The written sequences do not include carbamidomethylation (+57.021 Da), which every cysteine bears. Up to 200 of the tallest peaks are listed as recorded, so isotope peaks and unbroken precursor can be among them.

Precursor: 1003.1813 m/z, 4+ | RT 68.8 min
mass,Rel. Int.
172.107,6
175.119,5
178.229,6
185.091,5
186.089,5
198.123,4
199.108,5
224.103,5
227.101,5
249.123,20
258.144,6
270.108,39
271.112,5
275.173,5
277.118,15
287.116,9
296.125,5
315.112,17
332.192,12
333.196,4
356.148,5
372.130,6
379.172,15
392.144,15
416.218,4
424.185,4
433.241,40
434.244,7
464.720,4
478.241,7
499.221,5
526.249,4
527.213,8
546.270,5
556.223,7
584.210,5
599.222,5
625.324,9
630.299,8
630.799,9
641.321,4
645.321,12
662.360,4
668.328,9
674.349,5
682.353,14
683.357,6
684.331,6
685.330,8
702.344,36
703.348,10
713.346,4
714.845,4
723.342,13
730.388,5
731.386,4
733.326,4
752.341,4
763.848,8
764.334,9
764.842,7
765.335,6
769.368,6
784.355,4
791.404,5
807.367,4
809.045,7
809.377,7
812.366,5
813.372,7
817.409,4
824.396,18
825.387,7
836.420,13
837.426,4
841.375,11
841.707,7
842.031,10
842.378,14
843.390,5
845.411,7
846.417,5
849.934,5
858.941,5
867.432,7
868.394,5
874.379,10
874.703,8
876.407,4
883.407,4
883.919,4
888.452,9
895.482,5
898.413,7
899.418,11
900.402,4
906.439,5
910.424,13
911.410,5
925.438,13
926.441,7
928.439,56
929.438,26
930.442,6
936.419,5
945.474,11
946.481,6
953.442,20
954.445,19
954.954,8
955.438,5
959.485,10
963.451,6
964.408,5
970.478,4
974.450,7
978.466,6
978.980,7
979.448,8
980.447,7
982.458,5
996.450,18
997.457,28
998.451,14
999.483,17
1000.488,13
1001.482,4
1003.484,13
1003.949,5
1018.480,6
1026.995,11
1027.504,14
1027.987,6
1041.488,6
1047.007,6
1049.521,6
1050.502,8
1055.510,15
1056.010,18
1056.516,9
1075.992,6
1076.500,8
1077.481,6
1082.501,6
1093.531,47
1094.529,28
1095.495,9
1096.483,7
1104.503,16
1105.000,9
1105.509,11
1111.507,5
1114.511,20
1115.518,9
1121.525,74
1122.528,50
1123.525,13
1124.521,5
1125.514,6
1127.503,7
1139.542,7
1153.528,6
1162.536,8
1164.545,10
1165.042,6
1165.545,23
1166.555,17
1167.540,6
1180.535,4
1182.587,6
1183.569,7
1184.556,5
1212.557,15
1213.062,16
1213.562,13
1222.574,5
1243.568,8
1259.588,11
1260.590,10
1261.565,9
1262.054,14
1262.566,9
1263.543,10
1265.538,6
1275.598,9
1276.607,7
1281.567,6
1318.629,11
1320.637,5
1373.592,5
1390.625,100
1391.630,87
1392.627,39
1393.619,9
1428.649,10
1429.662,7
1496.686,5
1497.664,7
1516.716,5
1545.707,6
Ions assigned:
275.173 → y2
332.192 → y3
433.241 → y4
645.321 → y6
702.344 → y7
928.439 → y9
464.720 → y9++
1263.543 → y12
277.118 → b2
392.144 → b3
824.396 → b6
953.442 → b7
1050.502 → b8
1121.525 → b9
1275.598 → b11
1390.625 → b12
258.144 → y2-NH3
416.218 → y4-NH3
684.331 → y7-H2O
813.372 → y8-H2O
910.424 → y9-H2O
911.410 → y9-NH3
997.457 → y10-H3PO4
1165.545 → y12-H3PO4
898.413 → y17-H3PO4++
1075.992 → y20-H3PO4++
1261.565 → y24-H3PO4++
807.367 → b6-NH3
936.419 → b7-NH3
1104.503 → b9-NH3
1373.592 → b12-NH3
763.848 → b14-H2O++
764.334 → b14-NH3++
1184.556 → b21-H2O++
249.123 → a2
925.438 → a7
1093.531 → a9
186.089 → internal-GQ
199.108 → internal-EP-CO
227.101 → internal-EP
270.108 → internal-PGD
315.112 → internal-PGC
356.148 → internal-PEE
424.185 → internal-PGDPG
584.210 → internal-PGDPGC
271.112 → internal-PGD isotope
333.196 → y3 isotope
434.244 → y4 isotope
703.348 → y7 isotope
764.842 → b14-NH3++ isotope
926.441 → a7 isotope
929.438 → y9 isotope
930.442 → y9 2nd isotope
954.445 → b7 isotope
1076.500 → y20-H3PO4++ isotope
1094.529 → a9 isotope
1105.509 → b9-NH3 isotope
1122.528 → b9 isotope
1123.525 → b9 2nd isotope
1124.521 → b9 3rd isotope
1166.555 → y12-H3PO4 isotope
1276.607 → b11 isotope
1391.630 → b12 isotope
1392.627 → b12 2nd isotope
1393.619 → b12 3rd isotope
ID: FEDYLREPAPGDPGCGPEELRPPS[Phospho]PAS[Phospho]PEGPDTGQK
Match confidence: 90%
Mods: phosphorylation on S24 and phosphorylation on S27 | Chemical formula: C166H251N45O65P2S | Calculated monoisotopic mass: 4008.6915 Da | Mass error: +1.2 ppm | Intensity explained: 53% | Backbone bonds with an ion: 15 of 35 | Taxon: Mus musculus

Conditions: The sample was prepared from Mus musculus. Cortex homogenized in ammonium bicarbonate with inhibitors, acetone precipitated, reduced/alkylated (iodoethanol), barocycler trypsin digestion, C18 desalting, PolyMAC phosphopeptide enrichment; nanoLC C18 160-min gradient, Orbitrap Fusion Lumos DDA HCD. Enzyme used for proteolysis: trypsin. Instrument and fragmentation method: Orbitrap Fusion Lumos, HCD.